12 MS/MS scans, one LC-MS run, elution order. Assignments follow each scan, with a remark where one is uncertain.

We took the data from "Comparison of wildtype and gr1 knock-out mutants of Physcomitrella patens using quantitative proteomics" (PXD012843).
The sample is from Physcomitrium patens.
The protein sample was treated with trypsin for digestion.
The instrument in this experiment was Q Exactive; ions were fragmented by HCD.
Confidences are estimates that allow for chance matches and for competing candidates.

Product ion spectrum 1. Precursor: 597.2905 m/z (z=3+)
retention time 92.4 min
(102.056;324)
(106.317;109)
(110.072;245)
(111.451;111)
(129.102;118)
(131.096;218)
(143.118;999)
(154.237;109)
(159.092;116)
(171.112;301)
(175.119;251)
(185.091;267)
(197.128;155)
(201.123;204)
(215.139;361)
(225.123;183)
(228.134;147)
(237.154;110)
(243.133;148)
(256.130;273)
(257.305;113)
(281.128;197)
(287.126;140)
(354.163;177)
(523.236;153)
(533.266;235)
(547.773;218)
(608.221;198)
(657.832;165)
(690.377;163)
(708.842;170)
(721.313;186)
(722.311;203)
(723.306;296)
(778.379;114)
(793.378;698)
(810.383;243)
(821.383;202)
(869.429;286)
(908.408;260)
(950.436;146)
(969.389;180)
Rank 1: GLGM(ox)TVVAHDPYASAER (99%)
Formula: C76H120N22O26S
Share of listed intensity explained: 48%
From protein: D-3-phosphoglycerate dehydrogenase (LOC112288750, A0A2K1JUU3)
Organism: Physcomitrium patens
What each peak is: immonium E 102.056 | immonium H 110.072 | a2 143.118 | b2 171.112 | y1 175.119 | int TV 201.123 | b3 228.134 | y9^2+ 523.236 | y5 533.266 | b11^2+ 547.773 | y12^2+ 657.832 | y15-CH4SO^2+ 778.379 | y7 793.378 | y15^2+ 810.383 | y8 908.408

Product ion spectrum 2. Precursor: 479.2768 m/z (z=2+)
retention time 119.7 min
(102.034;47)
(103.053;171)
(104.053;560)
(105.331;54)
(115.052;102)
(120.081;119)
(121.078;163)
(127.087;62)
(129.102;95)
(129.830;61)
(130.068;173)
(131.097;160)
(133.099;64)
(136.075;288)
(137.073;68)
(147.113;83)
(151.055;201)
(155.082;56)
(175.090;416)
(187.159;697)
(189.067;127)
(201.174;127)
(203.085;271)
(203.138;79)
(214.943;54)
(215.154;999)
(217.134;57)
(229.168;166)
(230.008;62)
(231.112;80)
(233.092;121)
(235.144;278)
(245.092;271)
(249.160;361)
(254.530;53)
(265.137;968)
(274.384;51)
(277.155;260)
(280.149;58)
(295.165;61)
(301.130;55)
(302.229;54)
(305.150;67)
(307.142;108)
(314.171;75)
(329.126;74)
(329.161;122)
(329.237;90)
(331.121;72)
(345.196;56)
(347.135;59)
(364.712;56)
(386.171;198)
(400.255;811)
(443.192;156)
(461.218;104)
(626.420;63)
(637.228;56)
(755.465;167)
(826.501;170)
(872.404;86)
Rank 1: MAELIPGVK (99%)
Formula: C43H76N10O12S
Share of listed intensity explained: 25%
From protein: Methyltransferase (LOC112284584, A9SWV7)
Organism: Physcomitrium patens
What each peak is: immonium M 104.053 | y1-H2O 129.102 | y1 147.113 | a2 175.090 | b2 203.085 | int AEL 314.171 | y4 400.255 | y6 626.420 | y7 755.465 | y8 826.501

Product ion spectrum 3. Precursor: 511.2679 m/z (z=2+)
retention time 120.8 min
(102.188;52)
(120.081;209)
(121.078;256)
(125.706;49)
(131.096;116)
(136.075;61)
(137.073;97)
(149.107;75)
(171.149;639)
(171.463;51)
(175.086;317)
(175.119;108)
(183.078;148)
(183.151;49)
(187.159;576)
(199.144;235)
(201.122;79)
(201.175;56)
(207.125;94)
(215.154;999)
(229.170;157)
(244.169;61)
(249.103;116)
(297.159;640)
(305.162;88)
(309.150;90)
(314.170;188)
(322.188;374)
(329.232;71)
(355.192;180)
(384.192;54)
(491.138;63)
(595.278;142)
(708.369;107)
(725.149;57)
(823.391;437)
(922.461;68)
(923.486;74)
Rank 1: VVDLSADFR (99%)
Formula: C45H72N12O15
Share of listed intensity explained: 36%
What each peak is: immonium F 120.081 | a2 171.149 | y1 175.119 | b2 199.144 | y2-NH3 305.162 | b3 314.170 | y2 322.188 | y5 595.278 | y6 708.369 | y7 823.391 | y8 922.461

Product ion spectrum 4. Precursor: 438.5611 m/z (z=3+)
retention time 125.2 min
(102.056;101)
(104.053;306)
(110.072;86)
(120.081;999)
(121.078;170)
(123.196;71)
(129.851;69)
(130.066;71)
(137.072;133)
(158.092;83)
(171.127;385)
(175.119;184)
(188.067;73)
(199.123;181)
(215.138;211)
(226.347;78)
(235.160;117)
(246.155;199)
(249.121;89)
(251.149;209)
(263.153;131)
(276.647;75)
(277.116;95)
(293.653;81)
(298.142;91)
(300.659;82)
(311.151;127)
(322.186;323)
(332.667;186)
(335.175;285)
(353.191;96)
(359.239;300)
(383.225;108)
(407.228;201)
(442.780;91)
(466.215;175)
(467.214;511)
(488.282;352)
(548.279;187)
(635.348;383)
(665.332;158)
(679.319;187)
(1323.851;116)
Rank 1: LHAPEMFELAR (99%)
Formula: C59H92N16O16S
Share of listed intensity explained: 50%
What each peak is: immonium E 102.056 | immonium M 104.053 | immonium H 110.072 | immonium F 120.081 | y1-NH3 158.092 | y1 175.119 | y2 246.155 | int FE-CO 249.121 | b2 251.149 | int FE 277.116 | b3 322.186 | y3 359.239 | y4 488.282 | b5 548.279 | y5 635.348 | b6 679.319

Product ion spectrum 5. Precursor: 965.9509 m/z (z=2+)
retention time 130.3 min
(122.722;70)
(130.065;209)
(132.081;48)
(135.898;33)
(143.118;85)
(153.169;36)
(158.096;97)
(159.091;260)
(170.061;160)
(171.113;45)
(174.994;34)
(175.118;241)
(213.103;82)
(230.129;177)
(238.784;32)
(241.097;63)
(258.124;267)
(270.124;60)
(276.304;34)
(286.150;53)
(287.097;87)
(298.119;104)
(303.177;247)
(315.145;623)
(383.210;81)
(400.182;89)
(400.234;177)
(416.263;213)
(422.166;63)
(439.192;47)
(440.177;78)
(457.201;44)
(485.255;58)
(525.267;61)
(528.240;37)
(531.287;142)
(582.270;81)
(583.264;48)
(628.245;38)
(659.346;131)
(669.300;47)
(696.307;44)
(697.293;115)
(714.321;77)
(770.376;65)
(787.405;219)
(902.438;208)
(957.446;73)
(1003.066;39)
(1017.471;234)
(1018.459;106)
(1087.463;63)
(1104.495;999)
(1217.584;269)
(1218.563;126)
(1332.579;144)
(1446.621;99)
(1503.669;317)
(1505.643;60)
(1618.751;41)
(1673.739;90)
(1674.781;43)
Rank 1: WAGLGNDISDDQQDIQR (99%)
Formula: C80H123N25O31
Share of listed intensity explained: 71%
What each peak is: int GL-CO 143.118 | immonium W 159.091 | int GL 171.113 | y1 175.118 | a2 230.129 | b2 258.124 | y2-NH3 286.150 | int GND 287.097 | y2 303.177 | b3 315.145 | int LGND 400.182 | y3 416.263 | b5 485.255 | y4 531.287 | b6-NH3 582.270 | y5 659.346 | b7-H2O 696.307 | b7-NH3 697.293 | b7 714.321 | y6-NH3 770.376 | y6 787.405 | y7 902.438 | precursor-NH3^2+ 957.446 | y8 1017.471 | y9-NH3 1087.463 | y9 1104.495 | y10 1217.584 | y11 1332.579 | y12 1446.621 | y13 1503.669

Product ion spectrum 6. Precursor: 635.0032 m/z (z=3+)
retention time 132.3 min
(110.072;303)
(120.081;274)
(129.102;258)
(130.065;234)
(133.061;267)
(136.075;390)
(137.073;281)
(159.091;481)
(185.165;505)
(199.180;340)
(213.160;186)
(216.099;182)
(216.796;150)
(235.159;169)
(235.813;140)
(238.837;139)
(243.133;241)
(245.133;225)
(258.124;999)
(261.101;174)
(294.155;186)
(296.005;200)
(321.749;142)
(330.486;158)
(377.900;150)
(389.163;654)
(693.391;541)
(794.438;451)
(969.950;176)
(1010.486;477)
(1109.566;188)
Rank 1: VLVGHPDYEVTGGTAIFK (60%)
What each peak is: immonium H 110.072 | immonium F 120.081 | y1-H2O 129.102 | immonium Y 136.075 | a2 185.165 | b2 213.160 | int TGG 216.099 | int VGH 294.155 | y7 693.391 | y8 794.438 | b9 1010.486 | b10 1109.566

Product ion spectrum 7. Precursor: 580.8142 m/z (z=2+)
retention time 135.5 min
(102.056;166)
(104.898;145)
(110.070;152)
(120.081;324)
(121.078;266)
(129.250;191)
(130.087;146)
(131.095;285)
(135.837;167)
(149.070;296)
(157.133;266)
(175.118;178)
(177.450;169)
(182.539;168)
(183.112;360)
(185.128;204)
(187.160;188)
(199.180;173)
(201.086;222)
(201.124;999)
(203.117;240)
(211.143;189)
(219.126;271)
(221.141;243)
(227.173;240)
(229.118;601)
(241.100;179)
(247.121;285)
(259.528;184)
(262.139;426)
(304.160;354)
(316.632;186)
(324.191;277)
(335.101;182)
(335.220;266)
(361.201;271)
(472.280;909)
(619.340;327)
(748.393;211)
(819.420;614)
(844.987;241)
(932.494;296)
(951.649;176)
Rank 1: EVLAEFPIDK (99%)
Formula: C54H85N11O17
Share of listed intensity explained: 50%
What each peak is: a1 102.056 | immonium F 120.081 | y1-NH3 130.087 | int LA-CO 157.133 | int LA 185.128 | int AE 201.086 | a2 201.124 | int PI 211.143 | b2 229.118 | y2 262.139 | b3-H2O 324.191 | y4 472.280 | y5 619.340 | y6 748.393 | y7 819.420 | y8 932.494

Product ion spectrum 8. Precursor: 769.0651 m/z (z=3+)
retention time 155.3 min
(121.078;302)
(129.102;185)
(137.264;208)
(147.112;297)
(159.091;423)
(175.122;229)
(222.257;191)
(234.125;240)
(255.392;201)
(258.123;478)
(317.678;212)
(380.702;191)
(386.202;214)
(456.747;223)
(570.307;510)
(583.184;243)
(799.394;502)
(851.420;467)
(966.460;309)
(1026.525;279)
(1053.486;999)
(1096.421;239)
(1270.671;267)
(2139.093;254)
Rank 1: KQEGEQVLNLLSDGLQDYQK (90%)
Formula: C99H161N27O36
Share of listed intensity explained: 52%
From protein: peptidylprolyl isomerase (LOC112292015, A0A2K1JBB9)
Organism: Physcomitrium patens
What each peak is: y1-H2O 129.102 | y1 147.112 | b3 386.202 | b8^2+ 456.747 | b10^2+ 570.307 | b7 799.394 | y7 851.420 | y8 966.460 | b9 1026.525 | y9 1053.486

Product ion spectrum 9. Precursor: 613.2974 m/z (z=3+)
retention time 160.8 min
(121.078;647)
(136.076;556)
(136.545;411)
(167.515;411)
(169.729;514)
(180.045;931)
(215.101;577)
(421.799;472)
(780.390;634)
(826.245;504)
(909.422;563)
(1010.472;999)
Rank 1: (ac)-ATAEVTNVTEYEELAR (90%)
Formula: C78H124N20O31
Share of listed intensity explained: 46%
From protein: (S)-2-hydroxy-acid oxidase (LOC112275230, A9RJ44)
Organism: Physcomitrium patens
What each peak is: immonium Y 136.076 | b2 215.101 | y6 780.390 | y7 909.422 | y8 1010.472

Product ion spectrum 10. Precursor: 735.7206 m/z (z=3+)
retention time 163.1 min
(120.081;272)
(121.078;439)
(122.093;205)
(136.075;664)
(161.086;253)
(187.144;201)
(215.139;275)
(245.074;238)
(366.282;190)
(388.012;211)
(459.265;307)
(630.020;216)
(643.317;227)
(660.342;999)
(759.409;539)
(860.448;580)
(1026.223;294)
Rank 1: LTYTLDEIEGPLTVSNGNLR (90%)
Formula: C96H157N25O34
Share of listed intensity explained: 66%
What each peak is: immonium Y 136.075 | a2 187.144 | b2 215.139 | int DE 245.074 | y4 459.265 | y6-NH3 643.317 | y6 660.342 | y7 759.409 | y8 860.448

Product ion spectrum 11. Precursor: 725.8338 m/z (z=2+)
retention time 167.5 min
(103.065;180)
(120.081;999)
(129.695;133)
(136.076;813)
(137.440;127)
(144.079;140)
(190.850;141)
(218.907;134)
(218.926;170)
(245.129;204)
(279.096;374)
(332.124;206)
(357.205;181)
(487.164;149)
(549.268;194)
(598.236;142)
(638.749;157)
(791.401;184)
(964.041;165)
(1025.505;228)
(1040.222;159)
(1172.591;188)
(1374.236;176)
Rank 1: YDFSFEIGDMVK (90%)
Formula: C67H95N13O21S
Share of listed intensity explained: 50%
What each peak is: immonium F 120.081 | immonium Y 136.076 | b2 279.096 | y5 549.268 | y7 791.401 | y9 1025.505

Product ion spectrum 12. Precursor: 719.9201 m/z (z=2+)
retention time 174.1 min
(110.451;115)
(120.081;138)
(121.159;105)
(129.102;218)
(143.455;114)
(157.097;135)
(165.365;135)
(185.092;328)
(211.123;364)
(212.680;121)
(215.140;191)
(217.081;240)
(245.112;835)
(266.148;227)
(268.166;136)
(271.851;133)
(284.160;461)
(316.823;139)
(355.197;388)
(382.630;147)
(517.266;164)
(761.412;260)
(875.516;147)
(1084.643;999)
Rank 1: SPVAPLIELVTGSR (90%)
Formula: C64H111N17O20
Share of listed intensity explained: 47%
From protein: Maltose excess protein 1-like, chloroplastic (LOC112283555, A0A2K1KG93)
Organism: Physcomitrium patens
What each peak is: a2 157.097 | b2 185.092 | b3-H2O 266.148 | int PVA 268.166 | b3 284.160 | b4 355.197 | y7 761.412 | y10 1084.643